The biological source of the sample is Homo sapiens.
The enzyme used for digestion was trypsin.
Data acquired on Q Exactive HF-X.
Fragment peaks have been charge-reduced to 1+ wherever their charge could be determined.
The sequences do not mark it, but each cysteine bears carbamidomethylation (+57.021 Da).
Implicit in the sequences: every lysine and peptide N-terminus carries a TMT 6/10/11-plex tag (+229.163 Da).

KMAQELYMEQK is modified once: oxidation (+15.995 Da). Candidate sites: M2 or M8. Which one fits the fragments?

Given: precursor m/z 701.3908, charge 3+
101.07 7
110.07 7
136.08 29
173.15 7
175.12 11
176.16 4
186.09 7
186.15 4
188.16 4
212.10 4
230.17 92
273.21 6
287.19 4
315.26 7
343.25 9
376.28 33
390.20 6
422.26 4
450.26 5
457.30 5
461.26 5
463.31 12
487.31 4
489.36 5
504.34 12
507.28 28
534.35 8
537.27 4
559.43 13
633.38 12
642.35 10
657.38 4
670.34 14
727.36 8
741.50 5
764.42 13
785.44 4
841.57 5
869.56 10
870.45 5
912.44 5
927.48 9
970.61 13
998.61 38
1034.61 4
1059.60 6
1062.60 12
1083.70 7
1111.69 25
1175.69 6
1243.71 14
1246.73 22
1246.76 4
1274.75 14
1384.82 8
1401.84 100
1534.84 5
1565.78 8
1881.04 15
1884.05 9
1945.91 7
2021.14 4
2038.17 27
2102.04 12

Localized to M2: KM[+15.9949]AQELYMEQK. Looking at y4 at 764.42, y5 at 927.48 and b5 at 1062.60, the match is with M2, not with M8.

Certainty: 99%
Peak labels: Q immonium (101.07), Y immonium (136.08), tag ion (230.17), y1 (376.28), y2-17 (487.31), y2 (504.34), a1 (559.43), y3 (633.38), b3-64 (741.50), y4 (764.42), b4-64 (869.56), y5 (927.48), b5-64 (998.61), a5 (1034.61), b5 (1062.60), b6-64 (1111.69), b6 (1175.69), b7-64 (1274.75), b9-64 (1534.84)